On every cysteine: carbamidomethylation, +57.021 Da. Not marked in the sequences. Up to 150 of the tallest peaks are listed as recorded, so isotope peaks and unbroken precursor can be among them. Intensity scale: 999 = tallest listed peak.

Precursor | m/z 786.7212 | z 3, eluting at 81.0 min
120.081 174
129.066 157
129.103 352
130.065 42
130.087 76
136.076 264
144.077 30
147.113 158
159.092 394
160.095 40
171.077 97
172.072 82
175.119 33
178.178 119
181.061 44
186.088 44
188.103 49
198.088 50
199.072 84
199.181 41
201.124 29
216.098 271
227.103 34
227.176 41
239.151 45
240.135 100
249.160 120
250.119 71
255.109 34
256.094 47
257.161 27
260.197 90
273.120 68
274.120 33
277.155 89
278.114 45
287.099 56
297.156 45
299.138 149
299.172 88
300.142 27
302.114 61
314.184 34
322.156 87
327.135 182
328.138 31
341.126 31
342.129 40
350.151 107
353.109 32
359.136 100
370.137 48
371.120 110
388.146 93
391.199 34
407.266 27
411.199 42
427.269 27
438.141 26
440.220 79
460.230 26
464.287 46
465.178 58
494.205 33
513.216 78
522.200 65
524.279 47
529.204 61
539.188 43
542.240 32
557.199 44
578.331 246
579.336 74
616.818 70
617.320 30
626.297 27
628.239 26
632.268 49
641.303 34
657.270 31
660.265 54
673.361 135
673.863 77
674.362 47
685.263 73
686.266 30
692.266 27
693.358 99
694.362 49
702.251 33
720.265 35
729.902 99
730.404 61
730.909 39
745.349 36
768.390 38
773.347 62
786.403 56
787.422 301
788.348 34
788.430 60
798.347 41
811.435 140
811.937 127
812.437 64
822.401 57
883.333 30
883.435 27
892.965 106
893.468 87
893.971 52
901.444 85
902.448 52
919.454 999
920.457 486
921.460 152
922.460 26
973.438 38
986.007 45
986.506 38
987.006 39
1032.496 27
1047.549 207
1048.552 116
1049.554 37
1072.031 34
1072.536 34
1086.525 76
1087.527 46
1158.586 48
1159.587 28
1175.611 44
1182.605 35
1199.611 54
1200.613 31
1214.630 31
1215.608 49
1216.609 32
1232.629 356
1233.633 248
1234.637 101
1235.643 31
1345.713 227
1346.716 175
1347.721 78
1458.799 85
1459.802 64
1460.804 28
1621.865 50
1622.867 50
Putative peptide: TNGDWYYILGQKPEDGGGFLK
Probability: 98%
Modifications: none | Formula: C109H156N26O33 | Calculated mass: 2357.1328 Da | Precursor error: +3.8 ppm | Share of listed intensity explained: 80% | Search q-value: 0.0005 | Measured neutral mass: 2357.142 Da | Specificity: one end was not made by the enzyme | Residues whose order the peaks leave open: T1-N2
Peak assignments: 147.113 is y1; 260.197 is y2; 407.266 is y3; 464.287 is y4; 578.331 is y6; 693.358 is y7; 822.401 is y8; 919.454 is y9; 460.230 is y9++; 1047.549 is y10; 524.279 is y10++; 1175.611 is y11; 1232.629 is y12; 616.818 is y12++; 1345.713 is y13; 673.361 is y13++; 1458.799 is y14; 729.902 is y14++; 1621.865 is y15; 811.435 is y15++; 892.965 is y16++; 986.007 is y17++; 1072.031 is y19++; 216.098 is b2; 273.120 is b3; 388.146 is b4; 129.103 is y1-H2O; 130.087 is y1-NH3; 901.444 is y9-H2O; 1158.586 is y11-NH3; 1215.608 is y12-NH3; 198.088 is b2-H2O; 199.072 is b2-NH3; 255.109 is b3-H2O; 256.094 is b3-NH3; 370.137 is b4-H2O; 371.120 is b4-NH3; 557.199 is b5-NH3; 720.265 is b6-NH3; 883.333 is b7-NH3; 188.103 is a2; 144.077 is NG-CO internal; 172.072 is NG internal; 186.088 is GQ internal; 199.181 is IL-CO internal; 227.103 is PE internal; 227.176 is IL internal; 249.160 is YI-CO internal; 257.161 is QK internal; 274.120 is DW-CO internal; 277.155 is YI internal; 287.099 is NGD internal; 299.138 is YY-CO internal; 299.172 is LGQ internal; 302.114 is DW internal; 314.184 is GQK internal; 322.156 is WY-CO internal; 327.135 is YY internal; 342.129 is PED internal; 350.151 is WY internal; 359.136 is GDW internal; 427.269 is LGQK internal; 440.220 is YYI internal; 465.178 is DWY internal; 513.216 is WYY internal; 522.200 is GDWY internal; 626.297 is WYYI internal; 628.239 is DWYY internal; 120.081 is immonium F; 136.076 is immonium Y; 159.092 is immonium W; 160.095 is immonium W 13C; 300.142 is YY-CO internal 13C; 328.138 is YY internal 13C; 579.336 is y6 13C; 617.320 is y12++ 13C; 673.863 is y13++ 13C; 674.362 is y13++ 13C2; 694.362 is y7 13C; 730.404 is y14++ 13C; 730.909 is y14++ 13C2; 811.937 is y15++ 13C; 812.437 is y15++ 13C2; 893.468 is y16++ 13C; 893.971 is y16++ 13C2; 902.448 is y9-H2O 13C; 920.457 is y9 13C; 921.460 is y9 13C2; 922.460 is y9 13C3; 986.506 is y17++ 13C; 987.006 is y17++ 13C2; 1048.552 is y10 13C; 1049.554 is y10 13C2; 1072.536 is y19++ 13C; 1159.587 is y11-NH3 13C; 1216.609 is y12-NH3 13C; 1233.633 is y12 13C; 1234.637 is y12 13C2; 1235.643 is y12 13C3; 1346.716 is y13 13C; 1347.721 is y13 13C2; 1459.802 is y14 13C; 1460.804 is y14 13C2; 1622.867 is y15 13C

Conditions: Cleaved with trypsin. Spectra were recorded on Orbitrap Fusion Lumos using HCD fragmentation.